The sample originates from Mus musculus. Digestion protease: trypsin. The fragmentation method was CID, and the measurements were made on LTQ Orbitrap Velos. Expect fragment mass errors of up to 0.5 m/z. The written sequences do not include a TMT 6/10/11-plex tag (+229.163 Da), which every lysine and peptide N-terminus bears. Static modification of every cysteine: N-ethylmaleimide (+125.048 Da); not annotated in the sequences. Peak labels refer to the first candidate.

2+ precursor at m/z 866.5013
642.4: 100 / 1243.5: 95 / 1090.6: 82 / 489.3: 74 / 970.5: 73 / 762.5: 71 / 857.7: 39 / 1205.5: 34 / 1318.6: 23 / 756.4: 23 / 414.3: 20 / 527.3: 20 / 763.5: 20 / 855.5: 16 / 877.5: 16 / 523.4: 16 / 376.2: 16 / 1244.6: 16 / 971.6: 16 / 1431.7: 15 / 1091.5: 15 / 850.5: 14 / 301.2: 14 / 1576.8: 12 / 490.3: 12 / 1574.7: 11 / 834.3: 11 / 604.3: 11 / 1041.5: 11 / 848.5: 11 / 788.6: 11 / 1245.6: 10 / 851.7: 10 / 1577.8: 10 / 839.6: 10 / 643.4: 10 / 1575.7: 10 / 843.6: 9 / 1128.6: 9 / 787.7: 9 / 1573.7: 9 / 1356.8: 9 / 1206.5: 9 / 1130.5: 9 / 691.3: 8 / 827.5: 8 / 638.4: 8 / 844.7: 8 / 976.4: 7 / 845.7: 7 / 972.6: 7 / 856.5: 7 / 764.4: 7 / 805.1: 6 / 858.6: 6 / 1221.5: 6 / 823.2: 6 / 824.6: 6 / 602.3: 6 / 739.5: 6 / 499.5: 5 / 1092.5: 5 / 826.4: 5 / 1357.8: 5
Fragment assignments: 376.2 = y1, 489.3 = y2, 604.3 = y3, 691.3 = y4, 762.5 = y5, 877.5 = y6, 976.4 = y7, 1090.6 = y8, 1205.5 = y9, 1318.6 = y10, 1431.7 = y11, 301.2 = b1, 414.3 = b2, 527.3 = b3, 642.4 = b4, 756.4 = b5, 855.5 = b6, 970.5 = b7, 1041.5 = b8, 1128.6 = b9, 1243.5 = b10, 1356.8 = b11, 739.5 = b5-NH3, 499.5 = a3, 827.5 = a6, 857.7 = p-H2O++, 490.3 = y2 13C, 643.4 = b4 13C, 763.5 = y5 13C, 856.5 = b6 13C, 971.6 = b7 13C, 1091.5 = y8 13C, 1206.5 = y9 13C, 1244.6 = b10 13C, 1357.8 = b11 13C
Ranked matches:
#1 ALLDNVDASDLK | 99%
PTMs: only the fixed ones; Monoisotopic mass: 1730.9820 Da; Error: +3.5 ppm; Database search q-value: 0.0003; Protein match: Ral GTPase-activating protein subunit alpha-2 (Ralgapa2, A3KGS3); Position in protein: 33-44; Protein's organism: Mus musculus